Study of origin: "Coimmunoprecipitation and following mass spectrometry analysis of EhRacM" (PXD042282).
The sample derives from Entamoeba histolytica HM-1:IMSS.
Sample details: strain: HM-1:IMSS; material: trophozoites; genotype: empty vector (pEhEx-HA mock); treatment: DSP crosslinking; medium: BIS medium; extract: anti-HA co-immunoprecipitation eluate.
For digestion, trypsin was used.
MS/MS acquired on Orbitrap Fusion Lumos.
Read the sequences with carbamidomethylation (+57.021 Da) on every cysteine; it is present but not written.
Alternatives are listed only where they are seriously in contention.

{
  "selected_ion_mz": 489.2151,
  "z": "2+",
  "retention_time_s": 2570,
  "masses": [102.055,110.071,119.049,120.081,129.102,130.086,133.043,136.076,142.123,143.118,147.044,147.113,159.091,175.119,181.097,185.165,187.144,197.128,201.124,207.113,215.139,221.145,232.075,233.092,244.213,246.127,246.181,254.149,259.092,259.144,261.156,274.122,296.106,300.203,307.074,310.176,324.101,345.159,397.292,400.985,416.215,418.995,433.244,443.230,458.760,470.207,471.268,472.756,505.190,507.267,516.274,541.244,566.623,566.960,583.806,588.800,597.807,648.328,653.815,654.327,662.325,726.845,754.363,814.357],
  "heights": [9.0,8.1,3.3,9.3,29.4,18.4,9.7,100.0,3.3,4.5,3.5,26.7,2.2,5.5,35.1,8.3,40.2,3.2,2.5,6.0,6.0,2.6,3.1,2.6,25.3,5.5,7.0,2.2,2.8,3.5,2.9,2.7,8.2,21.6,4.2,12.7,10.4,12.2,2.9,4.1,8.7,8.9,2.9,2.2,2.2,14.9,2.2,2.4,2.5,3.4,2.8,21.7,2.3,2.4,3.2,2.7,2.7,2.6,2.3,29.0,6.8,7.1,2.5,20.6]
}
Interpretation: YCLACYK (almost certain)
Theoretical neutral mass: 976.4147 Da; Cleavages seen: 6 of 6; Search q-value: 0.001; From protein: LIM zinc finger domain containing protein (EHI_001070, C4M1I7); Organism: Entamoeba histolytica; Precursor neutral mass: 976.416 Da; Residues the ladder does not order: none
Interpreted peaks:
147.11  y_1+
310.18  y_2+
470.21  y_3+
541.24  y_4+
654.33  y_5+
814.36  y_6+
324.10  b_2+
129.10  y_1-H2O+
130.09  y_1-NH3+
296.11  a_2+
232.08  internal AC
246.13  internal CL-CO
274.12  internal CL
345.16  internal CLA
505.19  internal CLAC
133.04  imm(C(cam))
136.08  imm(Y)